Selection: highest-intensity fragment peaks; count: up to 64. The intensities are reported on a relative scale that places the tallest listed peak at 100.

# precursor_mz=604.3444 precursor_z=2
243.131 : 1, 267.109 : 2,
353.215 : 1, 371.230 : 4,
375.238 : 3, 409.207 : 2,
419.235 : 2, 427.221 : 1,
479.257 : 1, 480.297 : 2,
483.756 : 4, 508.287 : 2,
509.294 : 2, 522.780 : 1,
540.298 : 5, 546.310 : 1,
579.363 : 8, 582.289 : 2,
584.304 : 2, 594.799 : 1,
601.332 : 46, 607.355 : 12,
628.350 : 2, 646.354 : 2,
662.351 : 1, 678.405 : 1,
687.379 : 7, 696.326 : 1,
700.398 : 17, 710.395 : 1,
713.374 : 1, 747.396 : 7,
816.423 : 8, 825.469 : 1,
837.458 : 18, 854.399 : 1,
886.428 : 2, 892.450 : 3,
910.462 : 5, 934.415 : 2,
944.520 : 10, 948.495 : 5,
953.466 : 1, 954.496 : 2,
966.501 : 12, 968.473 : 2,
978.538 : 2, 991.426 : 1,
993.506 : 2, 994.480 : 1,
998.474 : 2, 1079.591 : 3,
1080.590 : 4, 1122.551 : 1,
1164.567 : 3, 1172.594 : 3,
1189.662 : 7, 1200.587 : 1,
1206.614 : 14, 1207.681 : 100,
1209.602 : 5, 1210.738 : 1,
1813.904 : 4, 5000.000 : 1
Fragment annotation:
ion	m/z
int. EH	267.11
b3-H2O	353.22
b3	371.23
y3	375.24
y7^2+	419.24
int. PELS	427.22
a4	480.30
y8^2+	483.76
b4	508.29
y9^2+	540.30
a5	579.36
y5-NH3	584.30
y5	601.33
b5	607.36
b6-NH3	687.38
y6	700.40
b7-NH3	816.42
y7	837.46
y8-H2O	948.50
y8	966.50
y9	1079.59
parent	1207.68
Likeliest peptide: KLEHVPELSR - 99%
Modifications: none
Neutral mass: 1206.674 Da

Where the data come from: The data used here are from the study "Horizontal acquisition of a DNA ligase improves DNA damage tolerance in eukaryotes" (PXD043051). The specimen is from Adineta vaga. The sample: material: whole animal soluble protein extract. Digestion of the proteins employed trypsin. The data come from timsTOF Pro.